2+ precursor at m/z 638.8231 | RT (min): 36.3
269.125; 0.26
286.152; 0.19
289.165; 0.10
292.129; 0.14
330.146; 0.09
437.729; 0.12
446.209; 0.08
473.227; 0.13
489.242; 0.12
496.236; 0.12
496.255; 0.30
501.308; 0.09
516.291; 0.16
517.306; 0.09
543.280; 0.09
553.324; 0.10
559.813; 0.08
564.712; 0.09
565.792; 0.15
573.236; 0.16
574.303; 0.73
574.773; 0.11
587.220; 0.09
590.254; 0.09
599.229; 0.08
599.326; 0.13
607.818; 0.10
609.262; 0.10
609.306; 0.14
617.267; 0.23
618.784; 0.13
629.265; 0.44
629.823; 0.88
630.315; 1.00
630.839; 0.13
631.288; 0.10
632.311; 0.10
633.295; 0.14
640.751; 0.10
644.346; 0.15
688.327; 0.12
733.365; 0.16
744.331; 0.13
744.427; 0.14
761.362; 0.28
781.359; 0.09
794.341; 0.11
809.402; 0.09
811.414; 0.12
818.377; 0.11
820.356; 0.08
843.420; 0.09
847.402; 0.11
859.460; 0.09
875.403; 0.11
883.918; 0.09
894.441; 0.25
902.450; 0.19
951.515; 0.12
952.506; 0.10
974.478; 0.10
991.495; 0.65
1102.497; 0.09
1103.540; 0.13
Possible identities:
1) ERPSYQNLNR	confident, 99%
Elemental formula: C53H85N19O18
Calculated monoisotopic mass: 1275.6320 Da
Share of listed intensity explained: 54%
Backbone bonds with an ion: 7 of 9
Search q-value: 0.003
Cleavage: one end was not made by the enzyme
Order taken from the database: S4-Y5, N9-R10
Peaks accounted for: {"630.315": "prec-NH3++", "629.823": "prec-H2O++", "574.303": "y_9++", "991.495": "y_8", "496.255": "y_8++", "761.362": "b_6", "269.125": "b_2-NH3", "894.441": "y_7", "286.152": "b_2", "733.365": "a_6", "516.291": "y_4", "644.346": "y_5", "565.792": "y_9-NH3++", "292.129": "internal-YQ", "633.295": "b_5", "744.331": "b_6-NH3", "875.403": "b_7", "847.402": "a_7", "974.478": "y_8-NH3", "289.165": "y_2"}

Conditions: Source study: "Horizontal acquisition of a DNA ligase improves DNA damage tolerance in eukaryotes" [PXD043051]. Source organism: Adineta vaga. Experimental condition: material: whole animal soluble protein extract. enzyme=trypsin. MS used: timsTOF Pro.